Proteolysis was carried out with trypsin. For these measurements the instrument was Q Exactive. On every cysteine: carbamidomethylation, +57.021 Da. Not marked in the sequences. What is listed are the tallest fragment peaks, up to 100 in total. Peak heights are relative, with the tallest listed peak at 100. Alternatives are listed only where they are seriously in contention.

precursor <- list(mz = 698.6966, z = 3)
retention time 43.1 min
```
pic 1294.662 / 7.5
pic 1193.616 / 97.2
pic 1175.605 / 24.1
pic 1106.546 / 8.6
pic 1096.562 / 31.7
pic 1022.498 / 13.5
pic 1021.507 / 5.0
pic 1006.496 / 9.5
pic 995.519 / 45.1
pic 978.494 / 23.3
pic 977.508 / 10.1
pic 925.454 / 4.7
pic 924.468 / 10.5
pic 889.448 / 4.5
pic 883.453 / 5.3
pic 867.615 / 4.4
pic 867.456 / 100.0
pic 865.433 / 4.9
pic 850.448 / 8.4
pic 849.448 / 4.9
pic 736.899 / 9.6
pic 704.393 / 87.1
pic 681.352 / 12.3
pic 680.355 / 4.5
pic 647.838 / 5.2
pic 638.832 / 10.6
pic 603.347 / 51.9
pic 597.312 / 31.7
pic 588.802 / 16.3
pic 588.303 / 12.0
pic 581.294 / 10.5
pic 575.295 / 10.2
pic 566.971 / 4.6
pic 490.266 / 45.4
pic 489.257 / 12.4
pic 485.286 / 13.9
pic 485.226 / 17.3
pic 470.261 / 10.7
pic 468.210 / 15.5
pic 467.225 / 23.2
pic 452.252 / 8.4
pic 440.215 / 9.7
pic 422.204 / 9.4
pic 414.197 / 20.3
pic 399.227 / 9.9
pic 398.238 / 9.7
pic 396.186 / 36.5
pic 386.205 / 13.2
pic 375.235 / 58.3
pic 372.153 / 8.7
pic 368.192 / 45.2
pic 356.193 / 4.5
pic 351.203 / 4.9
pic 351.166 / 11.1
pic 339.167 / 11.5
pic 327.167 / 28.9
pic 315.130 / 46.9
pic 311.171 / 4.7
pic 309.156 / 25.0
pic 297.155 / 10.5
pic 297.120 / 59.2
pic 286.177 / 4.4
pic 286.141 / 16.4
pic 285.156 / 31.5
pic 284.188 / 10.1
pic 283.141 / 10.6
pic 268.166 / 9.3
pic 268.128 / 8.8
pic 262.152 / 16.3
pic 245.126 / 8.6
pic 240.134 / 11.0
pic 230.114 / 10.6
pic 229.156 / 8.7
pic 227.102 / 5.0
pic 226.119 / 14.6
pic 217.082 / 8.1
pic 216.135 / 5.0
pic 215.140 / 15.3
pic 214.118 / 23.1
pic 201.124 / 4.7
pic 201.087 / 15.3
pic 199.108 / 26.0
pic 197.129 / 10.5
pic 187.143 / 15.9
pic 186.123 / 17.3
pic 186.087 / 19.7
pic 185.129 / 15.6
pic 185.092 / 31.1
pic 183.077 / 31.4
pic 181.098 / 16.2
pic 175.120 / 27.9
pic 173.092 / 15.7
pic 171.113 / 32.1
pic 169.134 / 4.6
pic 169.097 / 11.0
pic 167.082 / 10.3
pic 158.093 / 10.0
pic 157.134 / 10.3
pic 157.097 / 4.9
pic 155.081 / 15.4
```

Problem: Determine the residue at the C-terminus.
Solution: That is arginine (R).

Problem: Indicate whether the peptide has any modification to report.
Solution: None to report.

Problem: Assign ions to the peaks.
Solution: 157.134 is internal AL-CO, 158.093 is y1-NH3+, 171.113 is internal VA, 173.092 is a2+, 175.120 is y1+, 181.098 is internal TP-H2O, 183.077 is b2-H2O+, 185.129 is internal AL, 186.087 is internal AN, 186.123 is internal NV-CO, 187.143 is internal LT-CO, 197.129 is internal LT-H2O, 199.108 is internal TP, 201.087 is b2+, 201.124 is internal IS, 214.118 is internal NV, 215.140 is internal LT, 230.114 is internal TQ, 245.126 is y2-NH3+, 262.152 is y2+, 268.166 is internal ALT-H2O, 285.156 is internal ANV, 286.177 is internal ALT, 297.120 is b3-H2O+, 309.156 is internal PTQ-H2O, 315.130 is b3+, 327.167 is internal PTQ, 356.193 is internal ANVA, 375.235 is y3+, 386.205 is a4+, 396.186 is b4-H2O+, 398.238 is internal NVAL, 414.197 is b4+, 467.225 is b5-H2O+, 468.210 is b5-NH3+, 489.257 is y8-H2O++, 490.266 is y4+, 581.294 is b6-NH3+, 588.303 is y10-H2O++, 588.802 is y10-NH3++, 597.312 is y10++, 603.347 is y5+, 638.832 is y11-H2O++, 647.838 is y11++, 681.352 is b7-H2O+, 704.393 is y6+, 849.448 is y7-H2O+, 867.456 is y7+, 883.453 is b9-H2O+, 977.508 is y8-H2O+, 978.494 is y8-NH3+, 995.519 is y8+, 1096.562 is y9+, 1175.605 is y10-H2O+, 1193.616 is y10+, 1294.662 is y11+

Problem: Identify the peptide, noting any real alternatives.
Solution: {"EANVALTTTPTQYTIDISR": "very strong, 99%"}